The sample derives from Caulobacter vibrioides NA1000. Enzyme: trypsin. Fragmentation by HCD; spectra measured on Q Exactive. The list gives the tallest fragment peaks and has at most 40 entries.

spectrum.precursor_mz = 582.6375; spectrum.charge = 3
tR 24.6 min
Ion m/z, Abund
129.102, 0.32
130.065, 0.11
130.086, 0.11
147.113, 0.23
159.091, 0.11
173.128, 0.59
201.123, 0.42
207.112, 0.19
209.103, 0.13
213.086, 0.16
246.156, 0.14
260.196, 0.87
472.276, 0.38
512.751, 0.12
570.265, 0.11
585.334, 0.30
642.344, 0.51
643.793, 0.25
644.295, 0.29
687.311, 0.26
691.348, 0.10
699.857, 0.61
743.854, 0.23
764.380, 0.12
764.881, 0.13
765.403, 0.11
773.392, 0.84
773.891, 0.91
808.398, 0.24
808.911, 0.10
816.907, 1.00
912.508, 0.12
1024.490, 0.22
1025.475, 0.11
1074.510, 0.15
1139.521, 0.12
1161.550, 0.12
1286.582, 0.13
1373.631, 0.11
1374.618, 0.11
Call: LSFDGNSLFRHPDIK
Probability correct: 99%
Not ruled out: none close
Chemical formula: C79H120N22O23
Calculated monoisotopic mass: 1744.8897 Da
Cleavages seen: 8 of 14
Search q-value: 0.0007
Measured neutral mass: 1744.891 Da
Interpreted peaks: 816.907 (y14++) | 773.891 (y13++ isotope) | 260.196 (y2+) | 773.392 (y13++) | 699.857 (y12++) | 173.128 (a2+) | 642.344 (y11++) | 201.123 (b2+) | 472.276 (y4+) | 129.102 (y1-H2O+) | 808.398 (y14-NH3++) | 743.854 (b13++) | 147.113 (y1+) | 213.086 (internal PD) | 764.881 (y13-NH3++) | 912.508 (y7+) | 764.380 (y13-H2O++) | 130.086 (y1-NH3+) | 691.348 (y12-NH3++)